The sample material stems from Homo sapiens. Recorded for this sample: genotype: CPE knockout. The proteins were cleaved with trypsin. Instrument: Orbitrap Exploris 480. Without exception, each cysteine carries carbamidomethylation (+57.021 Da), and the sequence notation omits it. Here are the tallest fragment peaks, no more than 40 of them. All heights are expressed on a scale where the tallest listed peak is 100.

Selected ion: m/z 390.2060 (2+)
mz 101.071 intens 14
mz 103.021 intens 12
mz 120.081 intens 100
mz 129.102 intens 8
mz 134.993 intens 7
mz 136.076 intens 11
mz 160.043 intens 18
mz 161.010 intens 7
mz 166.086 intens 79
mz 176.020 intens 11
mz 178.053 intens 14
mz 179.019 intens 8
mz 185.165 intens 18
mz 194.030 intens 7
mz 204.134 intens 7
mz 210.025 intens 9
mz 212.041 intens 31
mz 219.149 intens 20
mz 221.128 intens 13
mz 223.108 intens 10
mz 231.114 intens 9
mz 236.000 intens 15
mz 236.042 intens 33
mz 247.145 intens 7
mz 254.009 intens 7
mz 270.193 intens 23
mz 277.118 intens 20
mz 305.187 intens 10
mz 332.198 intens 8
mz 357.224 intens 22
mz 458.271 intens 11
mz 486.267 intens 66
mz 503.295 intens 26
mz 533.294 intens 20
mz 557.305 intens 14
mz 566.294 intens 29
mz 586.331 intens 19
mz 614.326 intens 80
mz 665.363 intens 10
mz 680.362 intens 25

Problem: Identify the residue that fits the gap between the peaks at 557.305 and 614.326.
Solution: A difference of 57.021 is observed; it matches glycine (G), residue mass 57.021.

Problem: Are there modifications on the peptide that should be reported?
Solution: Nope.

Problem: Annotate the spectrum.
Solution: y1 +F = 166.086, y2 +G = 223.108, b2 +IR = 270.193, b4 +TD = 486.267, b5 +A = 557.305, b6 +G = 614.326, a4 = 458.271, a6 = 586.331, immonium F = 120.081

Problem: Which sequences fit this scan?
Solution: IRTDAGF [highly likely]

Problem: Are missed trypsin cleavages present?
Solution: 1, namely after R2.

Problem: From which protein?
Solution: Vinculin (VCL, P18206), residues 1116 to 1122.

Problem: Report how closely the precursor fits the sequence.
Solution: Calculated m/z 390.2060 implies an error of +0.1 ppm.

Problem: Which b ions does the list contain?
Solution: b2, b4, b5 and b6.